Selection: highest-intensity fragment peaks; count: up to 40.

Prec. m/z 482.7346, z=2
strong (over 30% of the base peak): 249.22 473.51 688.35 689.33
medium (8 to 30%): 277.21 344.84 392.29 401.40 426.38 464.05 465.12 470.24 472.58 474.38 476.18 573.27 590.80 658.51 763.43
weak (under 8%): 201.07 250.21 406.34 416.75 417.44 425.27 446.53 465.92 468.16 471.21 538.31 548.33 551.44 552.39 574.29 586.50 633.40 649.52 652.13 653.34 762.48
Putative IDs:
* YIDFNHR (prob. 99%)
Mods: none
Calculated monoisotopic mass: 963.4563 Da
Mass error: -1.7 ppm
Intensity explained: 61%
Bonds covered: 5 of 6
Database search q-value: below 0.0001
Order not fixed by the main ion series: H6-R7
Peak identities:
y3: 426.38
y4: 573.27
y5: 688.35
y5^2: 344.84
y6^2: 401.40
b2: 277.21
b3: 392.29
b5: 653.34
a2: 249.22
a6: 762.48
precursor-H2O^2: 473.51
y4 M+1: 574.29
y5 M+1: 689.33

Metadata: The sample was obtained from Magallana gigas. Digestion enzyme: trypsin. Fragment m/z values are accurate only to about 0.5.